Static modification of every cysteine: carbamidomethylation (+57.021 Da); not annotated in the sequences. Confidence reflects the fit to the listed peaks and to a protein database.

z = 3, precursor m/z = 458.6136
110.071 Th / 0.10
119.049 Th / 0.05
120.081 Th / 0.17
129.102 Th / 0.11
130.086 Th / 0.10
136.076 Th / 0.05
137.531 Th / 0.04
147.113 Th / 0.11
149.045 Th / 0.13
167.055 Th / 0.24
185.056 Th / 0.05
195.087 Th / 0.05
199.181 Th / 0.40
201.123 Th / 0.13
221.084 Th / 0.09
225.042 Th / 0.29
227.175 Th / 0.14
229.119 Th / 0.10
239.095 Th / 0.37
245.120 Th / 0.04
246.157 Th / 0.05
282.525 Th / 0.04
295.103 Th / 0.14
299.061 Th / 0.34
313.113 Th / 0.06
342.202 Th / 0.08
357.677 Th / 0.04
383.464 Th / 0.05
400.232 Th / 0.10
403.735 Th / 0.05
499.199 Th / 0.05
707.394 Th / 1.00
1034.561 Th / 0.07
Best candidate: LIIDIVPNHIAR
Probability: 0.45
Other possibilities: LLIDIVPNHIAR (0.45)
Mass alone cannot separate the I and L versions.
Neutral mass: 1372.819 Da
Peaks accounted for, taking the likeliest candidate:
  707.394 y6
  199.181 a2
  227.175 b2
  110.071 immonium H
  342.202 int IID
  246.157 y2
  403.735 y7++

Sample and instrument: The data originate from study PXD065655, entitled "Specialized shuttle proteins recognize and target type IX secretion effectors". Origin (species): Flavobacterium johnsoniae. Experimental condition: strain: CJ1827 (streptomycin-resistant derivative of ATCC 17061); material: cell lysate; medium: Casitone Yeast Extract (CYE); extract: anti-GFP co-immunoprecipitation after DSSO cross-linking. The proteins underwent trypsin digestion. Data acquired on Q Exactive Plus. Peaks come from MaxQuant's processed lists, in which most multiply charged fragments are given as 1+.